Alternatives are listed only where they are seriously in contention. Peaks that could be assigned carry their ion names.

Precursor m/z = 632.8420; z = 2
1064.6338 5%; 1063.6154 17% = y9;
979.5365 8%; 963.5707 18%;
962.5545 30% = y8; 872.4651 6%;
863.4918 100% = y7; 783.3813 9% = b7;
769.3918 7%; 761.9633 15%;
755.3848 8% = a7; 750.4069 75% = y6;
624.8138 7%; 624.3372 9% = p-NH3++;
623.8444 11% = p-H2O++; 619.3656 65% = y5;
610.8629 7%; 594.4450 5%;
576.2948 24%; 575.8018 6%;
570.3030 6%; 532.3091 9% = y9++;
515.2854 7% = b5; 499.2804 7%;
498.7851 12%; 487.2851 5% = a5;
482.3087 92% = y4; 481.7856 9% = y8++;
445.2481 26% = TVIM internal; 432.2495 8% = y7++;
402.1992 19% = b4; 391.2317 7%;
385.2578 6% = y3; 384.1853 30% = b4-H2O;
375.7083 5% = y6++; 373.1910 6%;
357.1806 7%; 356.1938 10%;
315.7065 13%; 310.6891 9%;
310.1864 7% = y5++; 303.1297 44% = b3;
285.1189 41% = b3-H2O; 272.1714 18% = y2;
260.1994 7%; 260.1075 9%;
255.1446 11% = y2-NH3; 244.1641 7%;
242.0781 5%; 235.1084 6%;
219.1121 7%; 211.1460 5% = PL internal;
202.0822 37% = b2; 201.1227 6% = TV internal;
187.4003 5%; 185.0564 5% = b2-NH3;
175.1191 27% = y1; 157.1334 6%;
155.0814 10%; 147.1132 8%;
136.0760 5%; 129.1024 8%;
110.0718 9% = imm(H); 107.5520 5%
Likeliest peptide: SNTVIMHPLPR, probability 90%
Mods: none | Chemical formula: C55H93N17O15S | Theoretical neutral mass: 1263.6758 Da | Mass error: -5.0 ppm | Bond coverage: 9 of 10 | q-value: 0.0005 | Neutral mass: 1263.669 Da | Residues whose order the peaks leave open: S1-N2

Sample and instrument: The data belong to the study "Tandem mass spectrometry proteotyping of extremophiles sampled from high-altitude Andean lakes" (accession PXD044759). Sample conditions: organism: unclassified Chromatiaceae bacterium; strain: isolate SS13; material: cells. For digestion, trypsin was used. Spectra from Q Exactive HF.